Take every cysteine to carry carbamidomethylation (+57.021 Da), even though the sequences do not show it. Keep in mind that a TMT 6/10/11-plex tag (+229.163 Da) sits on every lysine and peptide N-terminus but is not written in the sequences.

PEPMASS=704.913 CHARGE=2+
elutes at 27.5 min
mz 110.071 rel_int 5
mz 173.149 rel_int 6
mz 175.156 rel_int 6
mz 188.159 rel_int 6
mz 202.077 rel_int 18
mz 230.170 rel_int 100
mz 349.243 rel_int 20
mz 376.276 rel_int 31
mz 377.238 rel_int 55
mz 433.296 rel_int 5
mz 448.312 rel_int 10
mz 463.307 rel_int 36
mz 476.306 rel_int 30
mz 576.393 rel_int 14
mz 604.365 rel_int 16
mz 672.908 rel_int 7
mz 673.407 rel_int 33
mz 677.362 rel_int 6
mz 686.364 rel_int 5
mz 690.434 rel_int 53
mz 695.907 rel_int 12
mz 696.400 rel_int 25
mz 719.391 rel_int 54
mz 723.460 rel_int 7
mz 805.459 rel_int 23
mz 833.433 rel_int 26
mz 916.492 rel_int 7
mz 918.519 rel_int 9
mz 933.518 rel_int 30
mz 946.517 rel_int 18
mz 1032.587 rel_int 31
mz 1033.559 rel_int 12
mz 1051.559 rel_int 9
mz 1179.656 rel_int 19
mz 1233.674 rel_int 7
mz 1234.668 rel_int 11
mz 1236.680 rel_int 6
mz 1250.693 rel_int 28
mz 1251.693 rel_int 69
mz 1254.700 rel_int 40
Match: FVQDNISK
Certainty: firm, 99%
Also possible: -
PTMs: only the fixed ones
Elemental formula: C58[13C]8H107N13[15N]2O18
Cleavages seen: 7 of 7
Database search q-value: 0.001
Neutral mass: 1407.811 Da
Specificity: one end was not made by the enzyme
Residues the ladder does not order: none
Fragment assignments: y1 (376.276) | y2 (463.307) | y3 (576.393) | y4 (690.434) | y5 (805.459) | y6 (933.518) | y7 (1032.587) | b1 (377.238) | b2 (476.306) | b3 (604.365) | b4 (719.391) | b5 (833.433) | b6 (946.517) | b7 (1033.559) | y4-NH3 (673.407) | y6-NH3 (916.492) | a1 (349.243) | a2 (448.312) | a6 (918.519) | parent-H2O++ (695.907) | parent-NH3++ (696.400) | tag ion (230.170)

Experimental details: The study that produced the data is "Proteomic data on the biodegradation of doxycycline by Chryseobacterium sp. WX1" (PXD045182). organism=Chryseobacterium sp. P567. Experimental condition: strain: WX1; material: cells; time: 24 h; medium: doxycycline degradation medium. Protease: trypsin. Fragmentation was carried out by HCD, with Orbitrap Exploris 480 as the instrument.